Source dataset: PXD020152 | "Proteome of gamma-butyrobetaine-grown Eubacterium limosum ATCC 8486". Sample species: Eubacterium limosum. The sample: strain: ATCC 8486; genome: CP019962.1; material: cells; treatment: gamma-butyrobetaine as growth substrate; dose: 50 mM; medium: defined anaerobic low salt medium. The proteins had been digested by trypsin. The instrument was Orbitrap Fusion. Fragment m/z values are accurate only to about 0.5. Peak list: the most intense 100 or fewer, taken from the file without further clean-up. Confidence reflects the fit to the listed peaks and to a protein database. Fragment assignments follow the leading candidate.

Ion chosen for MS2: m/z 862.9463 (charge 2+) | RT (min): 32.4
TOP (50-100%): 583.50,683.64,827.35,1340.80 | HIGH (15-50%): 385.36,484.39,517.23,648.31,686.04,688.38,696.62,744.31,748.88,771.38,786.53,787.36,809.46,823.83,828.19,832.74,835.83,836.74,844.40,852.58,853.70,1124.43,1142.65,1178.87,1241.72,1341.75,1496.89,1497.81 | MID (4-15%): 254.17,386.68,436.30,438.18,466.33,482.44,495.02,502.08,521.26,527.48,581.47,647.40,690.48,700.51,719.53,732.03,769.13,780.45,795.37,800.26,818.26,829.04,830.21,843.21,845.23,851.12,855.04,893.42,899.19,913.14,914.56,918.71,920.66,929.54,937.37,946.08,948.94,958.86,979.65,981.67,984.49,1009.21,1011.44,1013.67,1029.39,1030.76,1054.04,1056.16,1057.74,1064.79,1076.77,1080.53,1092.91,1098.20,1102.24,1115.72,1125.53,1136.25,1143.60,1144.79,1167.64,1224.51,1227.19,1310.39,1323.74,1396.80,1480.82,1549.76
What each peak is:
y3+	385.36
y4+	484.39
y5+	583.50
y6+	696.62
y9+	981.67
b6+	744.31
b9+	1029.39
b10+	1142.65
b11+	1241.72
b12+	1340.80
b13+	1496.89
y4-H2O+	466.33
y9-H2O++	482.44
b9-H2O+	1011.44
b12-NH3+	1323.74
precursor-H2O++	853.70
b10+ iso1	1143.60
b12+ iso1	1341.75
b13+ iso1	1497.81
Putative peptide: SYYENSDGIIVVRPL
Probability: 99%
Not ruled out: none
Modifications: none
Theoretical neutral mass: 1723.8781 Da
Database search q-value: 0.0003
Species: Eubacterium limosum
Precursor neutral mass: 1723.878 Da
Stretches of unproven order: S1-S6, D7-I9, P14-L15